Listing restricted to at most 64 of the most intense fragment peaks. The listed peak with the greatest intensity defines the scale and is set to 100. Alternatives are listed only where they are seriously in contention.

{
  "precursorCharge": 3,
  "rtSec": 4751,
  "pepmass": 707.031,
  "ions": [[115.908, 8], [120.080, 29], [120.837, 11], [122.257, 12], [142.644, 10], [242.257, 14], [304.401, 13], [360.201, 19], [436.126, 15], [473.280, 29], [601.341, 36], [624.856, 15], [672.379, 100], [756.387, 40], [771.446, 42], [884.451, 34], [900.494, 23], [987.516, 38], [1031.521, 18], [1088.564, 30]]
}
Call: ERDLLEQFTSEVAQLQGR (0.99)
PTMs: none; Explained intensity: 82%; Bonds covered: 10 of 17; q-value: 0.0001; Order not shown by the fragments: E1-E6, Q16-R18
Annotation: y3 (360.201), y4 (473.280), y5 (601.341), y6 (672.379), y7 (771.446), y8 (900.494), y9 (987.516), y10 (1088.564), b6 (756.387), b7 (884.451), b8 (1031.521), Imm-F (120.080)

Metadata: Source species: Arabidopsis thaliana. Sample details: material: seedlings; time: 1 week old; genotype: wild type; treatment: GFP-Trap pull-down; extract: GFP-Trap immunoprecipitate, on-bead digest. Proteolysis: trypsin. Acquired on Orbitrap Eclipse with HCD.